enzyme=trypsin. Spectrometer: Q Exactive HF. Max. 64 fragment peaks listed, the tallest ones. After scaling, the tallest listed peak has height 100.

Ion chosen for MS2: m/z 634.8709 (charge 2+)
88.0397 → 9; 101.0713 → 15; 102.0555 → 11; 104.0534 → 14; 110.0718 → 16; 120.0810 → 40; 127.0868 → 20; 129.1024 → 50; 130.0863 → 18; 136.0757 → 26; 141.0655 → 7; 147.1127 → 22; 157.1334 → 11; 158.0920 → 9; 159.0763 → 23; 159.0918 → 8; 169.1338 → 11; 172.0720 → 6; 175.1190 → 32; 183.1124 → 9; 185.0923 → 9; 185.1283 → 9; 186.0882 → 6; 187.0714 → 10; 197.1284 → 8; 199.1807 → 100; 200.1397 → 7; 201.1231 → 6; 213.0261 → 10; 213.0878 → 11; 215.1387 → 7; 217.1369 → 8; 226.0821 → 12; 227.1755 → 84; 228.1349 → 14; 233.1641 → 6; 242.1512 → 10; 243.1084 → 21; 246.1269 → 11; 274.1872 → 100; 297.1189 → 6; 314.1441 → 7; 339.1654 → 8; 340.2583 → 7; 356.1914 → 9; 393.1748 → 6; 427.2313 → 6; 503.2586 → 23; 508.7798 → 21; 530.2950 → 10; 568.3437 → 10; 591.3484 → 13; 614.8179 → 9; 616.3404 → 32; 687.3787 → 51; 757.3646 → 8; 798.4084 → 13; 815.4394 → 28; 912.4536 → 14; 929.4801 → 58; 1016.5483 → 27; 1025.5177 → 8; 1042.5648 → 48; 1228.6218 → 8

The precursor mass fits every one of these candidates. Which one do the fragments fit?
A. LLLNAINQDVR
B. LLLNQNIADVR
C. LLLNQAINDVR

Option C.

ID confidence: confident, 99%
Peak annotations:
88.04	imm. D
101.07	imm. Q
157.13	internal-AI-CO
158.09	y1-NH3
175.12	y1
185.13	internal-AI
199.18	a2
200.14	internal-LN-CO
227.18	b2
228.13	internal-LN
243.11	internal-NQ
274.19	y2
314.14	internal-NQA
340.26	b3
356.19	internal-LNQ
427.23	internal-LNQA
503.26	y4
616.34	y5
687.38	y6
798.41	y7-NH3
815.44	y7
912.45	y8-NH3
929.48	y8
1042.56	y9